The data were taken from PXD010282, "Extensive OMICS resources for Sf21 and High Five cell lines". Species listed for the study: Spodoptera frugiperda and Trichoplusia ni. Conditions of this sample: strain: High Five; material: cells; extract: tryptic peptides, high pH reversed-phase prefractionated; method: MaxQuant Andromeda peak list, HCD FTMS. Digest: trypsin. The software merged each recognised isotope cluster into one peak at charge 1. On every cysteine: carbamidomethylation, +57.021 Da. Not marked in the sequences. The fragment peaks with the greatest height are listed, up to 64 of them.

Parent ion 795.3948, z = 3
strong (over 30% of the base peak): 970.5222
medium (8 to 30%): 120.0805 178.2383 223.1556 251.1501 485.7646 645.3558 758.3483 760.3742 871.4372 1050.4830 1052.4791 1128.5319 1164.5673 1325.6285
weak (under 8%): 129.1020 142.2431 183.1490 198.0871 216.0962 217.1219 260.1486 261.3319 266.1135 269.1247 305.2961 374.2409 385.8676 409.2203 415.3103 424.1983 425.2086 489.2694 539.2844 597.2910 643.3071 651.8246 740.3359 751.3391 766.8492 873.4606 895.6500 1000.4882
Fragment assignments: 374.2409 = y4 | 489.2694 = y5 +N(deam) | 645.3558 = y7 +GV | 760.3742 = y8 +D | 873.4606 = y9 +L | 970.5222 = y10 +P | 485.7646 = y10^2 | 251.1501 = b2 +HL | 758.3483 = b7 | 871.4372 = b8 +I | 1000.4882 = b9 +E | 1128.5319 = b11 +GA | 129.1020 = y1-18 | 740.3359 = b7-18 | 1325.6285 = b13-18 | 223.1556 = a2 | 198.0871 = int(NT-18) | 216.0962 = int(NT) | 597.2910 = int(PLDGVN(deam)) | 120.0805 = immonium F
Putative peptide: HLSFGTDIEGANTAPLDGVN(deam)GVAK
Confidence: confident
Calculated monoisotopic mass: 2383.1656 Da
Precursor mass error: -1.3 ppm
From protein: Endoplasmic reticulum-Golgi intermediate compartment protein 3 (LOC113501558, A0A7E5WD15)
Residues: 249-272